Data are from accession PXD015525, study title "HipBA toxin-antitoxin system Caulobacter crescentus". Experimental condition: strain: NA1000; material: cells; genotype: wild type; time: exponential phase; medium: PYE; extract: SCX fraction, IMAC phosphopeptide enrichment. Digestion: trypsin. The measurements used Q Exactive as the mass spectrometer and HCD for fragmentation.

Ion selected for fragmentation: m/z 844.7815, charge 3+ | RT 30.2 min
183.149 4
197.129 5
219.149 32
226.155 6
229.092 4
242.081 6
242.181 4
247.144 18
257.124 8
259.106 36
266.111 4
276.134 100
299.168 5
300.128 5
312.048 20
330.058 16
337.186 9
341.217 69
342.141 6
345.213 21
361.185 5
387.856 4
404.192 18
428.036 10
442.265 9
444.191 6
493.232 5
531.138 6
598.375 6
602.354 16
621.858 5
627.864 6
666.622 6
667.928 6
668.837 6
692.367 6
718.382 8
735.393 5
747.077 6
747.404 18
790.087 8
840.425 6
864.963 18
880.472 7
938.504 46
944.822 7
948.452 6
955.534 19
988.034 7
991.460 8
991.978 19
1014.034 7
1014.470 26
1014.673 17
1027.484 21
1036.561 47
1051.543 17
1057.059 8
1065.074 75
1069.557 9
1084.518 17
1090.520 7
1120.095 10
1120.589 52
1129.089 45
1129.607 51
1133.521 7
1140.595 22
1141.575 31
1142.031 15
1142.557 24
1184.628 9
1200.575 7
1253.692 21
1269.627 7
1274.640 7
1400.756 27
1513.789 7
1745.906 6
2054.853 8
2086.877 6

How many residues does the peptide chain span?
The peptide has 22 residues.

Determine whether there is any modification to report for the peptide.
No, there is none to report.

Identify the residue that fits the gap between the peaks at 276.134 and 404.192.
Gap: 128.058 | Match: glutamine (Q) | Residue mass: 128.059

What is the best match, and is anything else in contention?
FQQGPVFTNLFLADELNRTPPK (very strong, 99%)

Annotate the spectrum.
341.217 y3 | 442.265 y4 | 598.375 y5 | 1069.557 y9 | 1140.595 y10 | 1253.692 y11 | 1400.756 y12 | 864.963 y15++ | 938.504 y16++ | 988.034 y17++ | 1036.561 y18++ | 1065.074 y19++ | 1129.089 y20++ | 276.134 b2 | 404.192 b3 | 226.155 y2-H2O | 1051.543 y9-H2O | 692.367 y12-NH3++ | 1120.095 y20-H2O++ | 1120.589 y20-NH3++ | 259.106 b2-NH3 | 444.191 b4-NH3 | 197.129 PV internal | 219.149 VF-CO internal | 247.144 VF internal | 257.124 QQ internal

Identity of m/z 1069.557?
mz=1069.557; ion=y9; description=the last 9 residues (DELNRTPPK), charge 1+

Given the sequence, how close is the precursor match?
m/z (calc) = 844.7797; error = +2.1 ppm.

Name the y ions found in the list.
y3, y4, y5, y9, y10, y11, y12, y15, y16, y17, y18, y19 and y20.